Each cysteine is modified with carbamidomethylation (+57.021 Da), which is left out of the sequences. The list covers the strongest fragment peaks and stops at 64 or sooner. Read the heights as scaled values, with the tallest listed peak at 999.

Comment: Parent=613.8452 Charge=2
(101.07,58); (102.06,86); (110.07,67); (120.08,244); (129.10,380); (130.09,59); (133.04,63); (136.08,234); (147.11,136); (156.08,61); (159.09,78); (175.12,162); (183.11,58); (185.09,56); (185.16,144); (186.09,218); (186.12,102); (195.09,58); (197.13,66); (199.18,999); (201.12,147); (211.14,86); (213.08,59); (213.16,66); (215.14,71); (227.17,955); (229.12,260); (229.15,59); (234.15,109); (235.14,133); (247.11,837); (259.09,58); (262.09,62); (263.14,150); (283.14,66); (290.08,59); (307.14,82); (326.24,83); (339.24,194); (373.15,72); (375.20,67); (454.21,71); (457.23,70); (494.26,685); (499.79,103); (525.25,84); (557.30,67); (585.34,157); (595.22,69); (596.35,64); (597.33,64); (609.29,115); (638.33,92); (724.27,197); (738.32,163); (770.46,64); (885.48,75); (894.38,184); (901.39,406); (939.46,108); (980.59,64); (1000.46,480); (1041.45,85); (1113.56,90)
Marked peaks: 247.11: y2+, 229.12: b2+, 585.34: y5+, 201.12: a2+, 499.79: y9++, 885.48: y8+, 457.23: b4+, 557.30: y10++, 375.20: y3+, 980.59: b9+, 770.46: y7+
Likeliest peptide: LDLDGKPIKPM
Reliability: 0.99
Chemical formula: C55H95N13O16S
Calculated mass: 1225.6740 Da
Bonds covered: 7 of 10
Measured neutral mass: 1225.676 Da
Peptide ends: one end was not made by the enzyme

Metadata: In terms of species, the sample is from Arabidopsis thaliana. Sample conditions: material: anthers; time: flower stage 12-15; genotype: wild type; extract: anti-FLAG immunoprecipitation. Protease for the digest: trypsin. For these measurements the instrument was LTQ and fragmentation was done by HCD.